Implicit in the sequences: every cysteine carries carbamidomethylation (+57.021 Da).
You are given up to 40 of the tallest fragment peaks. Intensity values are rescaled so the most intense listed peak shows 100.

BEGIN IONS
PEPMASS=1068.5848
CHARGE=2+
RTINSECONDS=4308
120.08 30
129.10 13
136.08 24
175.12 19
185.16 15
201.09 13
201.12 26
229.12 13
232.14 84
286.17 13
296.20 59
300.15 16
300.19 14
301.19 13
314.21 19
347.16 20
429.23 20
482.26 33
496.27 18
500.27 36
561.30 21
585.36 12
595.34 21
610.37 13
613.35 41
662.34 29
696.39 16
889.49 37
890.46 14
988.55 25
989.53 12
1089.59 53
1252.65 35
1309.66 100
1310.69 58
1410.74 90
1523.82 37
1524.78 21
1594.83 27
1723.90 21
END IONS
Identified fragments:
m/z 136.08: Y immonium
m/z 175.12: y(1)
m/z 201.09: internal-EA
m/z 201.12: b(2)
m/z 229.12: internal-VE
m/z 232.14: y(2)
m/z 286.17: internal-ALT
m/z 296.20: b(3)-H2O
m/z 300.15: internal-VEA
m/z 300.19: internal-SLV
m/z 314.21: b(3)
m/z 347.16: y(3)
m/z 429.23: internal-SLVE
m/z 561.30: y(5)
m/z 585.36: a(6)
m/z 595.34: b(6)-H2O
m/z 613.35: b(6)
m/z 662.34: y(6)
m/z 889.49: y(8)
m/z 988.55: y(9)
m/z 1089.59: y(10)
m/z 1252.65: y(11)
m/z 1309.66: y(12)
m/z 1410.74: y(13)
m/z 1523.82: y(14)
m/z 1594.83: y(15)
m/z 1723.90: y(16)
Best hit: ISLVEALTGYTVNLTTLDGR
Reliability: 0.99
Modified residues: none
Chemical formula: C94H158N24O32
Calculated mass: 2135.1474 Da
Mass error: +3.6 ppm
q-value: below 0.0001
Neutral mass: 2135.155 Da

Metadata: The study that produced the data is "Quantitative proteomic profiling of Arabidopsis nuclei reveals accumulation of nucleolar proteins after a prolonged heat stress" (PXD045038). Derived from Arabidopsis thaliana. Enzyme: trypsin. Acquisition was done on Q Exactive Plus.